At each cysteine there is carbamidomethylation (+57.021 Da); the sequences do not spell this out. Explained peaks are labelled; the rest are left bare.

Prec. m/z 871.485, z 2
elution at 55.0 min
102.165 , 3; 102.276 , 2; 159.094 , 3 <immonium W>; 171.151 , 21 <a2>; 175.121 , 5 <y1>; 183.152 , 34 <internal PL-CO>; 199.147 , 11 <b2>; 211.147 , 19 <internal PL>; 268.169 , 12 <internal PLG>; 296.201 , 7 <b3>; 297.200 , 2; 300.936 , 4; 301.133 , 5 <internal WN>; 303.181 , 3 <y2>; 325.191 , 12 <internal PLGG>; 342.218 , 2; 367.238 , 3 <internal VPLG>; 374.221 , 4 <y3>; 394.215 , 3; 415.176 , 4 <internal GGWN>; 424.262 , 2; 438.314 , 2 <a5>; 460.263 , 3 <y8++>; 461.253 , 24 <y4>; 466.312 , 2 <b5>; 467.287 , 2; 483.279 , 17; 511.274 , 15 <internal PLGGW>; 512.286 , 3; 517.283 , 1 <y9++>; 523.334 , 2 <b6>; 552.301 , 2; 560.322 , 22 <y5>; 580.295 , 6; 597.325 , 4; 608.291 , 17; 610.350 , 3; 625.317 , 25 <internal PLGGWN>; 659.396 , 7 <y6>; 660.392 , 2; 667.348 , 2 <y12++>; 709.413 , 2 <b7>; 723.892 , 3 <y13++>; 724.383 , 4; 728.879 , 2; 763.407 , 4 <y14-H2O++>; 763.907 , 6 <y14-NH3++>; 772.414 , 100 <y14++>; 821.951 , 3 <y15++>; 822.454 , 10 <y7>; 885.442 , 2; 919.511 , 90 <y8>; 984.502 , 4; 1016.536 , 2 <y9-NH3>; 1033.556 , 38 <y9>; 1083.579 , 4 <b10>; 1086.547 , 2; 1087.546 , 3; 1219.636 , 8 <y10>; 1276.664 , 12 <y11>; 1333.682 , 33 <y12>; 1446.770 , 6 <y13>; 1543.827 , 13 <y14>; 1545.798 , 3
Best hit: VVPLGGWNPYVVSAQR
Assignment confidence: very high
Modified residues: none
Bond coverage: 15 of 15
Order not shown by the fragments: none

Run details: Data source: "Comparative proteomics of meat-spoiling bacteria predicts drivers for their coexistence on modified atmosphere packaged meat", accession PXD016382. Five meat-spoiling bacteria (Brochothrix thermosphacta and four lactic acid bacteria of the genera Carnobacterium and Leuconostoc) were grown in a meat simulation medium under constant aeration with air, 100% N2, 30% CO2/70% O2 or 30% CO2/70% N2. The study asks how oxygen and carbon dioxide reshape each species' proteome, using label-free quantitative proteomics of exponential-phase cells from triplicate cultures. Conditions of this sample: material: bacterial cells; medium: meat simulation medium; time: exponential growth phase. The proteins underwent trypsin digestion. Instrument: Q Exactive HF-X, HCD.